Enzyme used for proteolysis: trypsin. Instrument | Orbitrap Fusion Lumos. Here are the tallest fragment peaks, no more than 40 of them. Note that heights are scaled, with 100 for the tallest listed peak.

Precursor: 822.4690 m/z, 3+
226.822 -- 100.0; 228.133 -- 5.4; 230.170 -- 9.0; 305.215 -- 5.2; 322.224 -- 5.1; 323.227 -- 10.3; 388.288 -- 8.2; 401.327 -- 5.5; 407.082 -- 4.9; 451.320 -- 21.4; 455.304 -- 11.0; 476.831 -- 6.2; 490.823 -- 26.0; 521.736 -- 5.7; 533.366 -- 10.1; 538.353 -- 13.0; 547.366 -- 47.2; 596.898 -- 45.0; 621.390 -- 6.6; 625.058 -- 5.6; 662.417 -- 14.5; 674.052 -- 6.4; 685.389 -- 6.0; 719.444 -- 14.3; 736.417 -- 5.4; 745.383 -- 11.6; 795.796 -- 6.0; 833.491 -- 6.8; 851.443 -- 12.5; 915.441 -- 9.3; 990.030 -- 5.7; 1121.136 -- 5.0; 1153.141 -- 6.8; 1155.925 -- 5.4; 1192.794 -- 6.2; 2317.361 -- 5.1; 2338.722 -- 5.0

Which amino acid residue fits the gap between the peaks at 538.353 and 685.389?
The difference is 147.036, which corresponds to methionine (M) with oxidation, residue mass 147.035.

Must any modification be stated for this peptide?
Yes, it is modified: a TMTpro tag on the N-terminus, a TMTpro tag on K1, oxidation on M12 and a TMTpro tag on K14.

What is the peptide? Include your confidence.
(+304.21)-K(+304.21)TAALVMNIDDM(+15.99)SK(+304.21)
Certainty: near certain

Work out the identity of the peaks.
m/z 228.13: int NI
m/z 305.22: cleaved tag
m/z 451.32: y(1)
m/z 455.30: b(3)(2+)
m/z 490.82: b(4)(2+)
m/z 538.35: y(2)
m/z 547.37: b(5)(2+)
m/z 596.90: b(6)(2+)
m/z 621.39: y(3)-CH4SO
m/z 662.42: b(7)(2+)
m/z 685.39: y(3)
m/z 719.44: b(8)(2+)
m/z 736.42: y(4)-CH4SO
m/z 833.49: b(10)(2+)
m/z 851.44: y(5)-CH4SO
m/z 915.44: y(5)
m/z 1192.79: b(6)

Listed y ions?
y1, y2, y3 and y5.

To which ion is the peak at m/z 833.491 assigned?
m/z 833.491 is b(10)(2+): the first 10 residues (KTAALVMNID), charge 2+.